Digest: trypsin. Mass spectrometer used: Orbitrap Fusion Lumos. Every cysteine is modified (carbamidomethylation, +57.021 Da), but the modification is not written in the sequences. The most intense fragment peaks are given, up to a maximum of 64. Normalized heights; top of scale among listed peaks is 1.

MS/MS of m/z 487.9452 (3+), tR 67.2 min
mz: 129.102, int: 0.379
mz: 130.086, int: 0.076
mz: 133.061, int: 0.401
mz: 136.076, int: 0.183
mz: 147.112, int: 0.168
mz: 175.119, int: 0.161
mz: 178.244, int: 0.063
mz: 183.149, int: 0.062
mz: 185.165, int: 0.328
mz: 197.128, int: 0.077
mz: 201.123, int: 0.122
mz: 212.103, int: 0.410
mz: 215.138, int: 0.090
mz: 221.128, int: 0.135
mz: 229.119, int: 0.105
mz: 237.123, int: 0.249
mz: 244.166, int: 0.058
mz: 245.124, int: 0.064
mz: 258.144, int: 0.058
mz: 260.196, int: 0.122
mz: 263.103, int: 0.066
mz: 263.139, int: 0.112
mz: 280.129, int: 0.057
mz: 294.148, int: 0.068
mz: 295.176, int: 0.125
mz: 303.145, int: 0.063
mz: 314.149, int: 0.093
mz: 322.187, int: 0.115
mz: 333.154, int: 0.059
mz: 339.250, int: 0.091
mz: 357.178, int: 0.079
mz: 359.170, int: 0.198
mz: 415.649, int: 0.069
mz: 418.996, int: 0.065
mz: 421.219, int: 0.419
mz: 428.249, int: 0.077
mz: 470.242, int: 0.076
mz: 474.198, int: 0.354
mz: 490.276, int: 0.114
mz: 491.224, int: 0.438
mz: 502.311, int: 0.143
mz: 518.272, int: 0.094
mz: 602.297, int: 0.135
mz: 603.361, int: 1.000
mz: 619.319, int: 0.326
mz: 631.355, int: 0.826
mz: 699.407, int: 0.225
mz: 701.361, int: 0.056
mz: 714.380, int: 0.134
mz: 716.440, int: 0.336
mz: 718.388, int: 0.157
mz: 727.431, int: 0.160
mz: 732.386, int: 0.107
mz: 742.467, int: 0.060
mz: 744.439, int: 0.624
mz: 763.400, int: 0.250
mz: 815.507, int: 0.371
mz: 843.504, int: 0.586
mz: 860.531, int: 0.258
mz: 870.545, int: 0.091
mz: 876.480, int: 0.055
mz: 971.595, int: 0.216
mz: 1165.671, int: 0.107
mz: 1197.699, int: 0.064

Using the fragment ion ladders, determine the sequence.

Precursor at m/z 487.9452 and 3+, hence neutral mass 1460.814 Da.

y series (read from the C-terminus; start 19.018, water plus a proton):
y1 133.061: +114.043 = N
y2 280.129: +147.068 = F
y4 491.224: +211.095 = a gap consistent with N + P
y5 619.319: +128.095 = K
y6 718.388: +99.069 = V
y ion 1197.699: +479.311 = a gap, not read here
From the last y ion to the whole peptide (MH+): 264.12 = a gap consistent with T + Y

b series, read from the N-terminus, beginning at a proton (1.007):
b ion 421.219: +420.212 = a gap, not read here
b ion 518.272: +97.053 = P
b ion 631.355: +113.083 = L/I
b ion 744.439: +113.084 = L/I
b ion 843.504: +99.065 = V
b ion 971.595: +128.091 = K

Across the two ladders, b 421.219 to the complement of y 1197.699: 156.09 = R

Together the steps give <gap 264.12>RPLLVK<gap 211.095>FN, with each open stretch written as its mass. I and L are not distinguished.

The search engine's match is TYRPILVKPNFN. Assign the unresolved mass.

264.12 Da is TY, whose residues add up to 264.111.
211.095 Da is PN, whose residues add up to 211.096.
Whole peptide: calculated 1460.814 Da, measured 1460.814.

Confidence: secure
Peaks accounted for:
133.061 y1+
136.076 Y immonium
212.103 PN internal
237.123 a2+
263.103 y2-NH3+
280.129 y2+
359.170 PNF internal
421.219 b3+
474.198 y4-NH3+
490.276 a4+
491.224 y4+
518.272 b4+
602.297 y5-NH3+
603.361 a5+
619.319 y5+
631.355 b5+
701.361 y6-NH3+
716.440 a6+
718.388 y6+
744.439 b6+
815.507 a7+
843.504 b7+
971.595 b8+
1165.671 b10-NH3+
1197.699 y10+